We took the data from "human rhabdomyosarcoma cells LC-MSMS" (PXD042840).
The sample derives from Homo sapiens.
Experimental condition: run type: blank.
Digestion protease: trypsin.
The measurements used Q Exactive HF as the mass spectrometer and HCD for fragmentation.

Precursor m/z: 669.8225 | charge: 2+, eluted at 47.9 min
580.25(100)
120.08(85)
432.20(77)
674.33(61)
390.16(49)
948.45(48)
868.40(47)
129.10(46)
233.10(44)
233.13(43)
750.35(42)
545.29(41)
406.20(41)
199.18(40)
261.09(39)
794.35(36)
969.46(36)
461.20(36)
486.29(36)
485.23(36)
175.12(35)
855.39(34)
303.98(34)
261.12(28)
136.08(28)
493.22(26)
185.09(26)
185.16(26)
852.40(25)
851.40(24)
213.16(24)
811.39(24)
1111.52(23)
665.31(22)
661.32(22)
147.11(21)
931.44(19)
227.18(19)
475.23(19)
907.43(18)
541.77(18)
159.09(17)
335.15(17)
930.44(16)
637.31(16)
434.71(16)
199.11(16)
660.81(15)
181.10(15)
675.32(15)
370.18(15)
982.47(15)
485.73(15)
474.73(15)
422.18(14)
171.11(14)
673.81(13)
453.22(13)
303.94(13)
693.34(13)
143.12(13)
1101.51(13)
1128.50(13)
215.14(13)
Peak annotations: y1 (175.12) | y2 (335.15) | b3 (370.18) | y6++ (406.20) | y3 (432.20) | y7++ (434.71) | b4-H2O (453.22) | y8++ (485.23) | y9++ (541.77) | y4 (545.29) | a6 (637.31) | precursor-H2O++ (660.81) | precursor-H2O++ isotope (661.32) | b6 (665.31) | y5 (674.33) | b7 (794.35) | y6 (811.39) | y7 (868.40) | b8 (907.43) | y8 (969.46)
Assignment: C[+39.9949]ILTGHELPC[+57.0215]R
Confidence in the match: 75%
Competing matches: none close